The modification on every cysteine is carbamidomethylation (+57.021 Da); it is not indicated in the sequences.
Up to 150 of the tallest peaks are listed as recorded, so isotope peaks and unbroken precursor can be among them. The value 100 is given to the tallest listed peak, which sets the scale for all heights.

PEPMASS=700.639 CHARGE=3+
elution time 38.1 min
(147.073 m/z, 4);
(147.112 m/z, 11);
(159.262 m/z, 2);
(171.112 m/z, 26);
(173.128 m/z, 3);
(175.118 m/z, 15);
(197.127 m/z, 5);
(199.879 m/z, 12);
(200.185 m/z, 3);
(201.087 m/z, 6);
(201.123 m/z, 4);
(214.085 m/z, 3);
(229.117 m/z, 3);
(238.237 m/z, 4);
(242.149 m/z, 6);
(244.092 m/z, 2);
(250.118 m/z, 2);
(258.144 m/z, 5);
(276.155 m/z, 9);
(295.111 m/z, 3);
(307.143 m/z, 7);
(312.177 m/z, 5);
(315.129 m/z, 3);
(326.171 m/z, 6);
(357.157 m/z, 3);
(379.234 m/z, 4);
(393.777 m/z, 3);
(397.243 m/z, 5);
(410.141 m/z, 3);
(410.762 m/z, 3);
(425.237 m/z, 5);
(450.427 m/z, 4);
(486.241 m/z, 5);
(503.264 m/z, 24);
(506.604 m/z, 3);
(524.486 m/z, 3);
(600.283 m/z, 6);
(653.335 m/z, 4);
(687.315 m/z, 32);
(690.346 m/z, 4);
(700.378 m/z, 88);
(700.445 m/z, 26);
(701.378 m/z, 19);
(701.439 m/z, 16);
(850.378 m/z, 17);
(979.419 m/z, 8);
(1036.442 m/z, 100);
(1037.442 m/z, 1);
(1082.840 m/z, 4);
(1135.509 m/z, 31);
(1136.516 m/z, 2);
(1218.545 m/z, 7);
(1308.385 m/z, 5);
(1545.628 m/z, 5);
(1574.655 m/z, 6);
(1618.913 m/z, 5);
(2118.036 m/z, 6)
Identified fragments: 175.118 y1 +R, 312.177 y2 +H, 486.241 y4 +SS, 600.283 y5 +N, 687.315 y6 +S, 850.378 y7 +Y, 979.419 y8 +E, 1036.442 y9 +G, 1135.509 y10 +V, 171.112 b2 +VA, 242.149 b3 +A, 1218.545 y11-CH4SO, 201.087 int AE, 244.092 int EN, 295.111 int FM(+15.99), 315.129 int AEN, 1037.442 y9 M+1, 1136.516 y10 M+1
Putative peptide: VAAENADFM(+15.99)VGEYSNSSHR, 99%
Calculated monoisotopic mass: 2098.9014 Da | Matched intensity: 45% | Cleavages seen: 11 of 18 | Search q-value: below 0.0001 | Protein's organism: Schistosoma mansoni | Measured neutral mass: 2098.895 Da | Order not fixed by the main ion series: V1-A2, E4-M9

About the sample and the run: Species sampled: Schistosoma mansoni. Protein digestion was performed with trypsin. Instrument of acquisition: Q Exactive HF.